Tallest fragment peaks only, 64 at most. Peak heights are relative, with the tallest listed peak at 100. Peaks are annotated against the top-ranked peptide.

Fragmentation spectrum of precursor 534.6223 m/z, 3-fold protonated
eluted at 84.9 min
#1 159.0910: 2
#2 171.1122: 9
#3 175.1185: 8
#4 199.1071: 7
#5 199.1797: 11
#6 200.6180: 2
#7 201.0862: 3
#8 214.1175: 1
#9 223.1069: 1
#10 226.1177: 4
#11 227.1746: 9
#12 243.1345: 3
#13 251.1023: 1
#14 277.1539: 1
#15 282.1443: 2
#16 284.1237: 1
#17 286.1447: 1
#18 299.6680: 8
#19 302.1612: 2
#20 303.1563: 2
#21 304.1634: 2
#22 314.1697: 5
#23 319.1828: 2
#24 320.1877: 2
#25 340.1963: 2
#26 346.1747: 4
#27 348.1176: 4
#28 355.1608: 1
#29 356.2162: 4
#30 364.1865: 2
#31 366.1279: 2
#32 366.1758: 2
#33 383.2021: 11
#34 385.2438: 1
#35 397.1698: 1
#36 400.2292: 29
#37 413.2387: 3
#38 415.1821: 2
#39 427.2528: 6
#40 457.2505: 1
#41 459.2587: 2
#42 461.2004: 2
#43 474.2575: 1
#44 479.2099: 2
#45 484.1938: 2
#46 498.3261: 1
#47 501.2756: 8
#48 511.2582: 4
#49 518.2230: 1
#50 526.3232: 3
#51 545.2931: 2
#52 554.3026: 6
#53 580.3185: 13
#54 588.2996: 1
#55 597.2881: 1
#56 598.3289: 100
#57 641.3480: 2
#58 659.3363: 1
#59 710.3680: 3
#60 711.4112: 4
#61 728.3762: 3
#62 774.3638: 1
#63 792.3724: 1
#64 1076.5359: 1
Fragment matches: y1 +R (175.12), y3 +PQ (400.23), y3++ (200.62), y4 +T (501.28), y5 +P (598.33), y5++ (299.67), y6 +I (711.41), b2 +LL (227.17), b4 +DA (413.24), b7 +VDT (728.38), y3-NH3 (383.20), y5-H2O (580.32), b7-H2O (710.37), a2 (199.18), a4 (385.24), internal-AV (171.11), internal-PT (199.11), internal-PQ (226.12), internal-YI (277.15), internal-VDTY (479.21)
Interpretation: LLDAVDTYIPTPQR (firm)
PTMs: none
Elemental formula: C72H116N18O23
Precursor mass error: -0.6 ppm
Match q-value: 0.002

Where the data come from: Sample organism: Nitrospira marina Nb-295. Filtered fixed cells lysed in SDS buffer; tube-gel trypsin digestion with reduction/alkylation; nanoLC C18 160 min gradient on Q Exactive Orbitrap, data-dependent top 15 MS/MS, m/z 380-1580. Sample details: strain: Nb-295; material: cells. Protease used: trypsin. Data acquired on Q Exactive.